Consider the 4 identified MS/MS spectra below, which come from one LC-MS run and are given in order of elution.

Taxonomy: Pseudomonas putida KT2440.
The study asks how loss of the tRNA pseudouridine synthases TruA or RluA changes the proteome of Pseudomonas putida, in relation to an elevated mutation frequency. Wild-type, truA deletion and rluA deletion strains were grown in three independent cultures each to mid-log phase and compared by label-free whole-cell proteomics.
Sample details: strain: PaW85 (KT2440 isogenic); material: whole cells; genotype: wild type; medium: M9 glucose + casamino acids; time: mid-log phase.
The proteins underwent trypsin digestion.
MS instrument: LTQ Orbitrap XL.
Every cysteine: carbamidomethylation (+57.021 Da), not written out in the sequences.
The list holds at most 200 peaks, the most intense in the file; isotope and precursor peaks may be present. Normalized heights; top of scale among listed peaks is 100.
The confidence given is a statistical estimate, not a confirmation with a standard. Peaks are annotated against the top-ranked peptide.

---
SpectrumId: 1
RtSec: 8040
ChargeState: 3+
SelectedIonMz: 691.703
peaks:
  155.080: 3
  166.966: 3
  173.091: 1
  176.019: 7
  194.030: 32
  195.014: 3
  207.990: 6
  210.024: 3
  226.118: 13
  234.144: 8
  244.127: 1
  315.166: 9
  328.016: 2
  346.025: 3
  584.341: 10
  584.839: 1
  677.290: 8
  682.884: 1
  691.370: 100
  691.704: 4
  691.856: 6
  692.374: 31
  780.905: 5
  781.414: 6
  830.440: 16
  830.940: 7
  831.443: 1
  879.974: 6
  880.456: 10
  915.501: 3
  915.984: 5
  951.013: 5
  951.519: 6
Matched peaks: 830.440: y15^2; 226.118: b3-H2O; 584.341: b7; 315.166: b4; 677.290: y6; 234.144: y2; 830.940: y15^2+i; 879.974: y16^2; 951.519: y18^2+i; 951.013: y18^2; 780.905: y14^2; 691.704: precursor^3; 915.501: y17^2; 155.080: b2-H2O; 831.443: y15^2+2i; 173.091: b2; 244.127: b3
Likeliest peptide: ATAAVVAELKNLSKPCADSK - 0.90
Explained intensity: 33%

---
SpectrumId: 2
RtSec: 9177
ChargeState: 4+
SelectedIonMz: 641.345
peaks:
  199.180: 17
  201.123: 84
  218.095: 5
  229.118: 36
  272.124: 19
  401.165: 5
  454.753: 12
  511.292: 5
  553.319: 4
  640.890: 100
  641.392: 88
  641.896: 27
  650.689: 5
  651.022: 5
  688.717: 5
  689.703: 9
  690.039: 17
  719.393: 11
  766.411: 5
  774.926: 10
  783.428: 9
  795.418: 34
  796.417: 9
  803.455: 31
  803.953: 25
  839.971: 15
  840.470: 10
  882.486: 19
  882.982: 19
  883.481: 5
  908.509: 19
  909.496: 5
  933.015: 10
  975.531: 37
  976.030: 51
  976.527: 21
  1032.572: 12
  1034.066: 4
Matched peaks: 201.123: a2; 976.030: y17^2+i; 975.531: y17^2; 229.118: b2; 795.418: y6; 976.527: y17^2+2i; 908.509: y7; 272.124: int GDV; 882.486: y15^2; 882.982: y15^2+i; 454.753: y7^2; 774.926: y13^2; 796.417: y6+i; 651.022: y17^3+i; 401.165: b4; 766.411: y13-NH3^2; 883.481: y15^2+2i; 650.689: y17^3; 553.319: y4
Likeliest peptide: VEGDVISVQSLKDANVINQHIQR - 0.90
Explained intensity: 50%

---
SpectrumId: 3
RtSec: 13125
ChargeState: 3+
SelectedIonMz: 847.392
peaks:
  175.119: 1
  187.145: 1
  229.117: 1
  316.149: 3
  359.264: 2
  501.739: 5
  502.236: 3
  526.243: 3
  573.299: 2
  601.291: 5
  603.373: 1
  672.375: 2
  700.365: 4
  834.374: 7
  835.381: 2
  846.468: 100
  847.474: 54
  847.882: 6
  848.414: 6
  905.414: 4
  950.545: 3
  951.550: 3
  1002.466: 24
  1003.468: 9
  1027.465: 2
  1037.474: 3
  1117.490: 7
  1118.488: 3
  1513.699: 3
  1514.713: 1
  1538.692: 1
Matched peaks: 1002.466: y8; 1003.468: y8+i; 1117.490: y9; 834.374: y6; 501.739: y8^2; 905.414: y7; 316.149: b3; 1513.699: y12; 1118.488: y9+i; 1027.465: b8; 835.381: y6+i; 175.119: y1; 229.117: b2; 1514.713: y12+i; 1538.692: b12
Likeliest peptide: LDSWPQHYPWIDPAGYEYFR - 0.90
Explained intensity: 27%

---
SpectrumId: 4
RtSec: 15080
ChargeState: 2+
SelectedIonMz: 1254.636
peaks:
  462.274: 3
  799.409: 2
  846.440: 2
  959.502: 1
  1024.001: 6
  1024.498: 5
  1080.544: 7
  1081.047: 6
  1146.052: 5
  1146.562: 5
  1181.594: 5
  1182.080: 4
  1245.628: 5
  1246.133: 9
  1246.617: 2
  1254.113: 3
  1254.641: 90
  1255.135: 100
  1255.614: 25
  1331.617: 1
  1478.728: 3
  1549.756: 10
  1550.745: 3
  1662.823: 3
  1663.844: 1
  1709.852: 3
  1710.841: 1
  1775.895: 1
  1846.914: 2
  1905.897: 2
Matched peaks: 1255.135: precursor^2+i; 1254.641: precursor^2; 1549.756: y13; 1246.133: precursor-NH3^2; 1080.544: b19^2; 1081.047: b19^2+i; 1024.001: b18^2; 1181.594: b21^2; 1245.628: precursor-H2O^2; 1146.052: b20^2; 1024.498: b18^2+i; 1146.562: b20^2+i; 1709.852: b15; 1478.728: y12; 1662.823: y14; 462.274: y4; 799.409: y7; 1846.914: b16; 846.440: b8; 959.502: b9; 1775.895: y15
Likeliest peptide: IGSFEQALIAFFNRDHAELMAK - 0.90
Explained intensity: 86%